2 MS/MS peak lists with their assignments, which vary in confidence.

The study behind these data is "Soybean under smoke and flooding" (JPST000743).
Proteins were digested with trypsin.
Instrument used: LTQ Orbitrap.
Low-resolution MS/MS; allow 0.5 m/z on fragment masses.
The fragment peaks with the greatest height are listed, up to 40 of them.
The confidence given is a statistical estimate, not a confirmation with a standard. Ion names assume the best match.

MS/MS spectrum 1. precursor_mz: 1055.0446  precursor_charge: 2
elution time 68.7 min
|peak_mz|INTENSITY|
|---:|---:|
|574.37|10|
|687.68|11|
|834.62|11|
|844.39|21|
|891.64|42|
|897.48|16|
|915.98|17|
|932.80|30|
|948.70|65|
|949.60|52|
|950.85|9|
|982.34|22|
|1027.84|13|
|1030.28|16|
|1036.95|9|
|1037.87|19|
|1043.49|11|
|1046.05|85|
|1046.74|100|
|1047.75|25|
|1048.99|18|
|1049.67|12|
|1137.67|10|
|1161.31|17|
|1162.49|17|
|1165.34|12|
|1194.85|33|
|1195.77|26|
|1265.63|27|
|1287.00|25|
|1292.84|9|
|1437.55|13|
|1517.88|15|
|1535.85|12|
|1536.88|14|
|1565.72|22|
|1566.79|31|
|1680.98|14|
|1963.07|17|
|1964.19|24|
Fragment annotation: 574.37 [y5], 687.68 [y6 +L], 834.62 [y7 +F], 891.64 [y8 +G], 948.70 [y9 +G], 1194.85 [y11 +FV], 1265.63 [y12 +A], 1565.72 [y16], 1680.98 [y17 +N(deam)], 844.39 [b9], 1535.85 [b16], 1963.07 [b20], 897.48 [b10-H2O], 1517.88 [b16-H2O], 1046.05 [prec-H2O^2], 1195.77 [y11+i], 1536.88 [b16+i], 1964.19 [b20+i]
Best hit: LVDTN(deam)GAGDAFVGGFLSQLVK
Certainty: fairly confident
Could also be: none
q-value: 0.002
Precursor neutral mass: 2108.075 Da

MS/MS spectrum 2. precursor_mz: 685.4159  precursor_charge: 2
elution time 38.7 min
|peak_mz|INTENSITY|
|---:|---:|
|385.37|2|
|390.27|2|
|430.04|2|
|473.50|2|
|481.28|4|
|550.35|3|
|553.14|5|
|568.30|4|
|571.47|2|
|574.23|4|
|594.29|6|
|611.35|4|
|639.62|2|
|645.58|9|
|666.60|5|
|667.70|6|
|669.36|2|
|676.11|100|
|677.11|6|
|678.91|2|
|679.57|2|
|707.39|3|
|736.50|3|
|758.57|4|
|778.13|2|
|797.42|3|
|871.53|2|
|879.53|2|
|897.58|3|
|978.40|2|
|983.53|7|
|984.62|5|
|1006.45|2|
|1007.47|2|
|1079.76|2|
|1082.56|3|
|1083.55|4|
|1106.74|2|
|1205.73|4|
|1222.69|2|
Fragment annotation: 473.50 [y4], 645.58 [y6 +AT], 758.57 [y7 +L], 871.53 [y8 +L], 385.37 [b3 +QQQ], 611.35 [b5 +LL], 481.28 [b4-NH3], 594.29 [b5-NH3], 707.39 [b6-NH3], 879.53 [b8-NH3], 1106.74 [b10-NH3], 1205.73 [b11-NH3], 676.11 [prec-H2O^2]
Best hit: QQQLLLATQVVK picked at isotope +1
Certainty: tentative
Could also be: QQQILLATQVVK picked at isotope +1 [tentative]
I/L variants: identical fragment masses.
Precursor neutral mass: 1368.817 Da (M+1 peak)